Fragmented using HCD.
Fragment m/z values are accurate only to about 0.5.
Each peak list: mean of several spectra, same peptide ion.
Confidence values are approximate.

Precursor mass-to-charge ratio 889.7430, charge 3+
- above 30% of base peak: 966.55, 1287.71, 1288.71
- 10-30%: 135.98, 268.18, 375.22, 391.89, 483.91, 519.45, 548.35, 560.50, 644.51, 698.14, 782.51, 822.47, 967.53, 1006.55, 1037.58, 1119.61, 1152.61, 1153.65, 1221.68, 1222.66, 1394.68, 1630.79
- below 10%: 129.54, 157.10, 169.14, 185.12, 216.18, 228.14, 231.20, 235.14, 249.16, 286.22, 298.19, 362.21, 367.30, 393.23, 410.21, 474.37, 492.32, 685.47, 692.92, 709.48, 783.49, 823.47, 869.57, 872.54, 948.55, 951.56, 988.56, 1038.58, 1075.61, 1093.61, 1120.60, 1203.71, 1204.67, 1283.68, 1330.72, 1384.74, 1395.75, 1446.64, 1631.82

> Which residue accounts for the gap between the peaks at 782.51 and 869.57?
A gap of 87.06 fits serine (S), residue mass 87.03.

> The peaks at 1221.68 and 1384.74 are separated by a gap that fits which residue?
Gap of 163.06 observed, consistent with residue mass 163.06 for tyrosine (Y).

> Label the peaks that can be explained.
249.16 is a2; 362.21 is y3; 391.89 is y7^2; 474.37 is y4-17; 483.91 is y9^2; 519.45 is y10^2; 548.35 is y5; 685.47 is y6; 692.92 is b11^2; 709.48 is b5; 782.51 is y7; 783.49 is y7 13C; 822.47 is y15-18^2; 869.57 is y8; 948.55 is y9-18; 966.55 is y9; 967.53 is y9 13C; 988.56 is b8-18; 1006.55 is b8; 1037.58 is y10; 1038.58 is y10 13C; 1075.61 is b9-18; 1093.61 is b9; 1152.61 is y11; 1203.71 is b10-18; 1221.68 is b10; 1222.66 is b10 13C; 1283.68 is y12; 1384.74 is b11; 1446.64 is y13; 1630.79 is b13; 1631.82 is b13 13C

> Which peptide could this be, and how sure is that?
EFEFRPTVSQYMDAPSPHGETNK 99%

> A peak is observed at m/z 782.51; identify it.
That's y7 at m/z 782.51, in other words the last 7 residues (PHGETNK), charge 1+.

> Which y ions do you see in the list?
y3, y5, y6, y7, y8, y9, y10, y11, y12 and y13.

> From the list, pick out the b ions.
b5, b8, b9, b10, b11 and b13.